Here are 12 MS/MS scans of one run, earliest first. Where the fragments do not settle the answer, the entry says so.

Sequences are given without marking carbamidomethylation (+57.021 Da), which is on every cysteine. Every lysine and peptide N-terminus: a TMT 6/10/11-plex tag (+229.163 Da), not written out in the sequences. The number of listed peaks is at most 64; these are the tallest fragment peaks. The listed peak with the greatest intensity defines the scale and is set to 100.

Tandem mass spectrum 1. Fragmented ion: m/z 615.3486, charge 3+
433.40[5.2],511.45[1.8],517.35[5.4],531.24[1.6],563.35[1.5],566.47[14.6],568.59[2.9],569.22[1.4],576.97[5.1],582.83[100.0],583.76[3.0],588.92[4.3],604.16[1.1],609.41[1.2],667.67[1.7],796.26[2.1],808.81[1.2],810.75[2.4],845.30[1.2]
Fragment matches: -
Peptide: unknown

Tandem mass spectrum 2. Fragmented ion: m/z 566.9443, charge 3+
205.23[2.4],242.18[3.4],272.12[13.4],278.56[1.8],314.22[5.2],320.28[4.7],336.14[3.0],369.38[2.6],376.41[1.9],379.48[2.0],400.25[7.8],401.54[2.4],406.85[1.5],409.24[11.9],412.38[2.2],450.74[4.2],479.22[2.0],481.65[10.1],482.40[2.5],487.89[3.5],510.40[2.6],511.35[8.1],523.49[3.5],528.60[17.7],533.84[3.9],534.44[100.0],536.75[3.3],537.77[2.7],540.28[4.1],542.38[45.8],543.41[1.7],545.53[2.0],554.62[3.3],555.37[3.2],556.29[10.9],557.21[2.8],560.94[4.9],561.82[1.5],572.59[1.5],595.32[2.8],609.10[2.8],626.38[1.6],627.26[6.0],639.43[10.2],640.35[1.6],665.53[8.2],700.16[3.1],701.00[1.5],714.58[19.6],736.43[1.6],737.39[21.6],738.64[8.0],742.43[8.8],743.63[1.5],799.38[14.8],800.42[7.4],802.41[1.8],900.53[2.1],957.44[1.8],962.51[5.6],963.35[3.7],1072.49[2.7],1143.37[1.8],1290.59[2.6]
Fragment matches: 205.23: y3^2+ | 272.12: y2 | 314.22: y5^2+ | 400.25: y7^2+ | 409.24: y3 | 412.38: b2-98 | 479.22: b6^2+ | 481.65: y8^2+ | 487.89: b7-98^2+ | 510.40: b2 | 511.35: b3-98 | 523.49: b8-98^2+ | 534.44: prec-98^3+ | 556.29: y4 | 557.21: y4 M+1 | 595.32: y10^2+ | 627.26: y5 | 639.43: b4-98 | 640.35: b4-98 M+1 | 665.53: b10-98^2+ | 714.58: b10^2+ | 737.39: b4 | 742.43: y6 | 743.63: y6 M+1 | 799.38: y7 | 800.42: y7 M+1 | 900.53: b5 | 957.44: b6 | 962.51: y8 | 963.35: y8 M+1 | 1072.49: b7 | 1290.59: b9
Peptide: IS[Phospho]VQYGDAFHPR
Est. probability: 99%
Competing matches: none close

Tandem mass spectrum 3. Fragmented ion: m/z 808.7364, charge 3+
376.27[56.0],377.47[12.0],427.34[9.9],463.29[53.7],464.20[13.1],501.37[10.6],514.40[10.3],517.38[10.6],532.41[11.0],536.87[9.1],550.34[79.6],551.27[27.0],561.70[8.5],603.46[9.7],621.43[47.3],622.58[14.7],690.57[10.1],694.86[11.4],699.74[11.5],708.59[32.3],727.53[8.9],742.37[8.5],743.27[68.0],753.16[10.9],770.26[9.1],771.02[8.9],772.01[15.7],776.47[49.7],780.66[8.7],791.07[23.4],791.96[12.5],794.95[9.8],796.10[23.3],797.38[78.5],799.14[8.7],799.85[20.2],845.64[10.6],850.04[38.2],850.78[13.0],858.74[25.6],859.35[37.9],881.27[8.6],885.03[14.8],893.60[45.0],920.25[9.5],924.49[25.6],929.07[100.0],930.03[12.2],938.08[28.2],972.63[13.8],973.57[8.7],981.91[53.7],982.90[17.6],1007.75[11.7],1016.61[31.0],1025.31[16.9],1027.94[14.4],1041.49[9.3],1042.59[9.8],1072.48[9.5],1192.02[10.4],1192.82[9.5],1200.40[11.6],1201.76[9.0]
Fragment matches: 376.27: y1 | 463.29: y2 | 464.20: y2 M+1 | 501.37: b3-98 | 550.34: y3 | 551.27: y3 M+1 | 621.43: y4 | 622.58: y4 M+1 | 708.59: b10^2+ | 776.47: prec-98^3+ | 850.04: b13-18^2+ | 859.35: b13^2+ | 893.60: b14-18^2+ | 924.49: b6 | 929.07: b15-18^2+ | 938.08: b15^2+ | 972.63: b16-18^2+ | 981.91: b16^2+
Peptide: TTS[Phospho]PDLFESQSLTSASSK
Est. probability: 80%
Competing matches: TT[Phospho]SPDLFESQSLTSASSK (prob. 15%); T[Phospho]TSPDLFESQSLTSASSK (prob. 5%)
These differ only in where the modification sits.

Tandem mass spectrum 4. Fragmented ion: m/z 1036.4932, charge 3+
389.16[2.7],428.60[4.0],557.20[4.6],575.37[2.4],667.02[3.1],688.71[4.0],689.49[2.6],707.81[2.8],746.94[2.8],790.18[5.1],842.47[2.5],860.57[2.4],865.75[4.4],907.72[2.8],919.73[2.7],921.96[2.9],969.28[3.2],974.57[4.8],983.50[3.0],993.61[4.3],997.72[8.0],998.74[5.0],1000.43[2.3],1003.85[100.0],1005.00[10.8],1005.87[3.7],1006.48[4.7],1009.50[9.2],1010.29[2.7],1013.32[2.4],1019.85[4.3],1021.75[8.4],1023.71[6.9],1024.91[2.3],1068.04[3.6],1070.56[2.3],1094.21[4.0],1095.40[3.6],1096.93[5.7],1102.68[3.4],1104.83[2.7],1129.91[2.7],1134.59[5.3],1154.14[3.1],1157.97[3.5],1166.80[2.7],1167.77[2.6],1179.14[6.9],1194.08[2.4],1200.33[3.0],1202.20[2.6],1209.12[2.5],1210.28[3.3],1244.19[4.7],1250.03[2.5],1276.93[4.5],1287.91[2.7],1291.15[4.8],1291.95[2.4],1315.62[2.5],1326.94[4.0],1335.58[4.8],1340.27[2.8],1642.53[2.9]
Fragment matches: 575.37: y5 | 860.57: y15^2+ | 1003.85: prec-98^3+ | 1068.04: b17^2+ | 1104.83: b19-98^2+ | 1210.28: b20^2+ | 1291.15: b22-98^2+
Peptide: QPSRESTDGSINSYSS[Phospho]EGNLIFPGVR at M+1
Est. probability: 25%
Competing matches: QPSRESTDGSINSYS[Phospho]SEGNLIFPGVR at M+1 (prob. 10%); QPSRESTDGSINS[Phospho]YSSEGNLIFPGVR at M+1 (prob. 5%); QPS[Phospho]RESTDGSINSYSSEGNLIFPGVR at M+1 (prob. 5%)
These differ only in where the modification sits.

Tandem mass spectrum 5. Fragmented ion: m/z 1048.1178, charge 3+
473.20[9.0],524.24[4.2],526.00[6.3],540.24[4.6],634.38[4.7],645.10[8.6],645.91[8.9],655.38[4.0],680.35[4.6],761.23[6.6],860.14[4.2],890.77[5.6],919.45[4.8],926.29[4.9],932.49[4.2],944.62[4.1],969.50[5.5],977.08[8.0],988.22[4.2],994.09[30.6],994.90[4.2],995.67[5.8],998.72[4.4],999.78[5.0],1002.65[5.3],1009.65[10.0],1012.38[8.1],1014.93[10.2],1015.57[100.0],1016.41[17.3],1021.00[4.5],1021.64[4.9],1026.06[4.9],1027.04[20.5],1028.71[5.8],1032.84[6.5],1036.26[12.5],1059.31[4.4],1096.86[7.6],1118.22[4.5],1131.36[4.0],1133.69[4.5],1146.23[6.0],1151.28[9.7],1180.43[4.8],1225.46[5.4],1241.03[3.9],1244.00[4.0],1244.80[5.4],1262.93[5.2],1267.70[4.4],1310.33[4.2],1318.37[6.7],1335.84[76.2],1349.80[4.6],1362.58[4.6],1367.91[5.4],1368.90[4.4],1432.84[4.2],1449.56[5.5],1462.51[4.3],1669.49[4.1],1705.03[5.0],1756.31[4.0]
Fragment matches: 524.24: y4 | 645.10: y11^2+ | 655.38: y5 | 919.45: y16^2+ | 1015.57: prec-98^3+ | 1241.03: y21^2+ | 1244.00: b20^2+ | 1318.37: b22-98^2+
Peptide: SEQSSM[Oxidation]S[Phospho]IEFGQESPEHSLAMDFSR at M+1
Est. probability: 15%
Competing matches: SEQSSM[Oxidation]SIEFGQES[Phospho]PEHSLAMDFSR at M+1 (prob. 10%); SEQSS[Phospho]M[Oxidation]SIEFGQESPEHSLAMDFSR at M+1 (prob. 10%); S[Phospho]EQSSM[Oxidation]SIEFGQESPEHSLAMDFSR at M+1 (prob. 10%)
These differ only in where the modification sits.

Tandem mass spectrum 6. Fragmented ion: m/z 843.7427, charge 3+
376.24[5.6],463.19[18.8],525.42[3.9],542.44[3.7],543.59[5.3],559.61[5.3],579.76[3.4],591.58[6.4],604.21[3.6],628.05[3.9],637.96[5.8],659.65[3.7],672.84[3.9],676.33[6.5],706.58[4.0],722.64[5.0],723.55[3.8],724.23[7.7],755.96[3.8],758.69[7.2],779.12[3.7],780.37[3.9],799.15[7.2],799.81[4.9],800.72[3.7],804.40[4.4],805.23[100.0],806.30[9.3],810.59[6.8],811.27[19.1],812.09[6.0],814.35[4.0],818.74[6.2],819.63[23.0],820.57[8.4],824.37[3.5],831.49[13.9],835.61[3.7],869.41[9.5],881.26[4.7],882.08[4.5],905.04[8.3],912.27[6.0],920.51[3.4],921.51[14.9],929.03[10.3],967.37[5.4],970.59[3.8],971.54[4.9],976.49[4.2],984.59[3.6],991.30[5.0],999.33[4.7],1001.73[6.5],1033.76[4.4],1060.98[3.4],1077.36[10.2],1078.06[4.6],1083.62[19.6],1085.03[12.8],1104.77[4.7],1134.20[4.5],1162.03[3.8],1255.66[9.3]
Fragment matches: 376.24: y1 | 463.19: y2 | 637.96: y9^2+ | 780.37: y12^2+ | 805.23: b12^2+ | 811.27: prec-98^3+ | 869.41: b5 | 921.51: y6 | 970.59: b6 | 1077.36: b17^2+ | 1083.62: b7 | 1255.66: b9
Peptide: SELFYTLN[Deamidated]GS[Phospho]SVDSQQSK
Est. probability: 85%
Competing matches: none close

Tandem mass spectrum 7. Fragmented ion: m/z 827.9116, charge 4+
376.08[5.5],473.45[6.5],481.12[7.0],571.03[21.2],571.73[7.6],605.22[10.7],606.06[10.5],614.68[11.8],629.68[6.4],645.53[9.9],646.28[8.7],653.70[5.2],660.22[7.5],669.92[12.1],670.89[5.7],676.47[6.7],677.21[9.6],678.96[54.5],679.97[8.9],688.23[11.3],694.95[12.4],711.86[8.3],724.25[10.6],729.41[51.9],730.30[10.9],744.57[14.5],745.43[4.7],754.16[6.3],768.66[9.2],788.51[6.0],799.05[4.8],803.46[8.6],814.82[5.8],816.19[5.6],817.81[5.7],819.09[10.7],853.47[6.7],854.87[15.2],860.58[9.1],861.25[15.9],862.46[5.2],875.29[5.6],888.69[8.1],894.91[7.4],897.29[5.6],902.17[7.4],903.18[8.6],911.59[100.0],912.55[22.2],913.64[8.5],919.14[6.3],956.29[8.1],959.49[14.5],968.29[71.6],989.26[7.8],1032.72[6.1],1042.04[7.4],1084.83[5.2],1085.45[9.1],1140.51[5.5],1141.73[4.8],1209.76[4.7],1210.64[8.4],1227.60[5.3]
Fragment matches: 571.03: b9^2+ | 676.47: y10^2+ | 694.95: y17^3+ | 711.86: y11^2+ | 729.41: b5 | 730.30: b5 M+1 | 744.57: b12^2+ | 768.66: y12^2+ | 803.46: prec-98^4+ | 911.59: y15^2+ | 919.14: y16-98^2+ | 968.29: y16^2+ | 1085.45: y18^2+ or b20-98^2+ | 1210.64: b10-17 | 1227.60: b10
Peptide: AEEGLPANESFLN[Deamidated]GNLAGAT[Phospho]LSPMHTK
Est. probability: 50%
Competing matches: AEEGLPANESFLNGN[Deamidated]LAGAT[Phospho]LSPMHTK (prob. 15%)

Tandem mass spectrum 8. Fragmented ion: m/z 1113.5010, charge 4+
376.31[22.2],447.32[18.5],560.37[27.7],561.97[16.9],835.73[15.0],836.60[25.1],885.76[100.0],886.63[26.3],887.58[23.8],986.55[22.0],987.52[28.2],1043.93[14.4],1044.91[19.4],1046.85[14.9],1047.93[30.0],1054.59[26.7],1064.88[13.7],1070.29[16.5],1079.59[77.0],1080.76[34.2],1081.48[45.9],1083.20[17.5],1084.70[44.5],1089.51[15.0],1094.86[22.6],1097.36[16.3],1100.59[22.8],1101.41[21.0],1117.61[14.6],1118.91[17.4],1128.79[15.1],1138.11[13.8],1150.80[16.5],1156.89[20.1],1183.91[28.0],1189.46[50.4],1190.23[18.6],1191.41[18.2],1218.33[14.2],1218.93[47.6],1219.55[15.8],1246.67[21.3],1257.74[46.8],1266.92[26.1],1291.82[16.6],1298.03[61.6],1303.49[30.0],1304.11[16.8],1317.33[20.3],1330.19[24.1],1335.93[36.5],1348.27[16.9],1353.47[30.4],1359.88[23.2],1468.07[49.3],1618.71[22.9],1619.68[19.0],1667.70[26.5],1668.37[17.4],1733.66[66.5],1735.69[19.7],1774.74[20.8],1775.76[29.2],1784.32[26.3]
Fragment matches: 376.31: y1 | 447.32: y2 | 560.37: y3 | 885.76: y6 | 886.63: y6 M+1 | 986.55: y7 | 1043.93: b16^2+ | 1089.51: y17^2+ | 1100.59: y8-17 | 1117.61: y8 | 1218.33: y30^3+ | 1359.88: b21^2+ | 1468.07: b23^2+
Peptide: IDEPNTPYHNM[Oxidation]IGDDEDAY[Phospho]SDSEGNEVMTPDILAK at M+1
Est. probability: 40%
Competing matches: IDEPNTPYHNM[Oxidation]IGDDEDAYSDS[Phospho]EGNEVMTPDILAK at M+1 (prob. 25%); IDEPNTPYHNM[Oxidation]IGDDEDAYS[Phospho]DSEGNEVMTPDILAK at M+1 (prob. 20%)
These differ only in where the modification sits.

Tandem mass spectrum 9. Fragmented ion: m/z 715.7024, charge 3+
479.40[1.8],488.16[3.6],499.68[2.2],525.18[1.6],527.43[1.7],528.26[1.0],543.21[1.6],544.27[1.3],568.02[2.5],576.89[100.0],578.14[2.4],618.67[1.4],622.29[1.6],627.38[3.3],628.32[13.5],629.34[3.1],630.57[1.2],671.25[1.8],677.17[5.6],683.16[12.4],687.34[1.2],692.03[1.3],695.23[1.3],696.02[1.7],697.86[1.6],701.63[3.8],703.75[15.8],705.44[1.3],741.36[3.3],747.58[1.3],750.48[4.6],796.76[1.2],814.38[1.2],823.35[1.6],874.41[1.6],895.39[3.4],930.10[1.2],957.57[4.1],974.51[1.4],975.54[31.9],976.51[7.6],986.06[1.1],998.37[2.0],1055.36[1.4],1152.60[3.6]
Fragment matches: 499.68: y9^2+ | 568.02: y11-18^2+ | 576.89: y11^2+ | 627.38: y12^2+ | 628.32: y6 | 629.34: y6 M+1 | 683.16: prec-98^3+ | 750.48: b12-18^2+ | 895.39: b7-98 | 975.54: b7-18 | 976.51: b7-18 M+1 | 998.37: y9 | 1152.60: y11
Peptide: LAIS[Phospho]PTTPGPSWPGDALR
Est. probability: 85%
Competing matches: none close

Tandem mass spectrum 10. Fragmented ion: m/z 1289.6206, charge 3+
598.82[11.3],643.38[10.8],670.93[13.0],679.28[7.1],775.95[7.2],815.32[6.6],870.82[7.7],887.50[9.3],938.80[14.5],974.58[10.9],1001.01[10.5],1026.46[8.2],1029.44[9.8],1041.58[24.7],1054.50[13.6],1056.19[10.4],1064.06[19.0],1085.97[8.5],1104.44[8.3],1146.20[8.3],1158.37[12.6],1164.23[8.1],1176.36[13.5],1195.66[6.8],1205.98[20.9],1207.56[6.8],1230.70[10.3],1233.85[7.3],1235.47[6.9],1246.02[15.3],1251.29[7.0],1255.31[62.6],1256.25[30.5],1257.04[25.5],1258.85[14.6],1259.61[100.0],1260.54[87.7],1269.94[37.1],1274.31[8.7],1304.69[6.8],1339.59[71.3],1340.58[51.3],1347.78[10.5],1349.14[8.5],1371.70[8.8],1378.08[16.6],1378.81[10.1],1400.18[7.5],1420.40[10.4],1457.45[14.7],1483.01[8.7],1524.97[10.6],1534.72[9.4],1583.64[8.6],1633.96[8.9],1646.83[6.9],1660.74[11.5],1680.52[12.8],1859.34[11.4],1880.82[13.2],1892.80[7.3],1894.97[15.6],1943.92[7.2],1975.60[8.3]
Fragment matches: 643.38: b11^2+ | 815.32: b15^2+ | 887.50: y9 | 1026.46: b8 | 1054.50: y10 | 1064.06: b20^2+ | 1164.23: b22^2+ | 1176.36: y23^2+ | 1255.31: b24-18^2+ | 1339.59: y13 | 1340.58: y13 M+1 | 1371.70: y29-98^2+ | 1420.40: y30-98^2+ or y29^2+
Peptide: VGLVEDSPSTAGDGDDSPVVSLTVPSTS[Phospho]PPSSSGLSR at M+1
Est. probability: 40%
Competing matches: VGLVEDSPSTAGDGDDS[Phospho]PVVSLTVPSTSPPSSSGLSR at M+1 (prob. 20%); VGLVEDSPSTAGDGDDSPVVSLTVPS[Phospho]TSPPSSSGLSR at M+1 (prob. 5%)
These differ only in where the modification sits.

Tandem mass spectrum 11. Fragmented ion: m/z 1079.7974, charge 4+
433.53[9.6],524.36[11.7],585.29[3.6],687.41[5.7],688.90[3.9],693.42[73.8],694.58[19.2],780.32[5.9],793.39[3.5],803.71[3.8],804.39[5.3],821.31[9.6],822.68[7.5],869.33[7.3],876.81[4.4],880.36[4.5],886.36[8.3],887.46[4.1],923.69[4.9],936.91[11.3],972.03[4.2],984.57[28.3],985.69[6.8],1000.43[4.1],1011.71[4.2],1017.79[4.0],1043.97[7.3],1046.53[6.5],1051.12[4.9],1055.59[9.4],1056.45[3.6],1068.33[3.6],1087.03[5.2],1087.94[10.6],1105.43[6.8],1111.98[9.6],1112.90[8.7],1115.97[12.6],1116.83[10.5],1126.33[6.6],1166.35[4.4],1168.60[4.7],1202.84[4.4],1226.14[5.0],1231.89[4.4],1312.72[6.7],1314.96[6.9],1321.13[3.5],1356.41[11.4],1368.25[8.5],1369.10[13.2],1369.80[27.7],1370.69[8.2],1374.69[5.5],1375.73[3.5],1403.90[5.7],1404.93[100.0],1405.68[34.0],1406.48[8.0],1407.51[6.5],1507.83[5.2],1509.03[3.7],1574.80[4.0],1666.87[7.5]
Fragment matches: 693.42: y4 | 694.58: y4 M+1 | 887.46: b5 | 984.57: y6 | 1055.59: y7 | 1056.45: y7 M+1 | 1168.60: y8 | 1312.72: b18^2+ | 1369.10: b19^2+ | 1404.93: b20^2+ | 1507.83: y11 | 1509.03: y11 M+1
Peptide: ENIWDGVTTKTFCGT[Phospho]PDYIAPEIIAYQPYGK at M+1
Est. probability: 55%
Competing matches: ENIWDGVTTKT[Phospho]FCGTPDYIAPEIIAYQPYGK at M+1 (prob. 10%); ENIWDGVTT[Phospho]KTFCGTPDYIAPEIIAYQPYGK at M+1 (prob. 10%); ENIWDGVT[Phospho]TKTFCGTPDYIAPEIIAYQPYGK at M+1 (prob. 10%)
These differ only in where the modification sits.

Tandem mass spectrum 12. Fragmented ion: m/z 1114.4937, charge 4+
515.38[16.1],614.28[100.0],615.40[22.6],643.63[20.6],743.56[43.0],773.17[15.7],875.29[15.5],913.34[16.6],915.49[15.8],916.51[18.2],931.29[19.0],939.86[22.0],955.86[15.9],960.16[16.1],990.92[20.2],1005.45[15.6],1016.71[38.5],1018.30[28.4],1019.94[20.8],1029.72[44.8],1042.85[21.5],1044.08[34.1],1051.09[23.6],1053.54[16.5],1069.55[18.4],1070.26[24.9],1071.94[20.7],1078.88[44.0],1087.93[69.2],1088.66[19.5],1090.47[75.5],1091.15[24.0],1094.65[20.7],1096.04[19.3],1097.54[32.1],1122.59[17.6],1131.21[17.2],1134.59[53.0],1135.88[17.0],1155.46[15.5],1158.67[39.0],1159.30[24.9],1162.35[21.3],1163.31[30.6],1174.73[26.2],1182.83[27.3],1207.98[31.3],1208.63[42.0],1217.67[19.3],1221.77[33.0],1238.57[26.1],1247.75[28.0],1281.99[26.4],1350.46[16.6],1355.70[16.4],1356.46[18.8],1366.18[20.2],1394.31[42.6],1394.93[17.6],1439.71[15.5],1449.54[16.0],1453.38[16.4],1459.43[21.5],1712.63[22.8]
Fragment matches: 515.38: b3 | 614.28: y6 | 615.40: y6 M+1 | 743.56: y7 | 916.51: b7 | 1005.45: y18^2+ | 1088.66: b9 | 1090.47: prec-98^4+
Peptide: DVAGASWGN[Deamidated]VSGEEEEEEDGPAVLVEQLTDS[Phospho]AMEPTGPSR
Est. probability: 55%
Competing matches: DVAGASWGNVSGEEEEEEDGPAVLVEQLTDS[Phospho]AMEPTGPSR at M+1 (prob. 5%)
Either deamidation, or the instrument picked a heavier isotope.

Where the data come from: Sample origin: Mus musculus. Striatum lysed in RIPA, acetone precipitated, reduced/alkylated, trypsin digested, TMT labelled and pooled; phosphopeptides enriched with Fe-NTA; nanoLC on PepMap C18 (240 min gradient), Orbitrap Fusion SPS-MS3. Experimental condition: material: striatum; treatment: L-DOPA; extract: phosphopeptide enrichment (Fe-NTA). The protein sample was treated with trypsin for digestion. Spectra were acquired by CID fragmentation; the instrument was Orbitrap Fusion. Expect fragment mass errors of up to 0.5 m/z.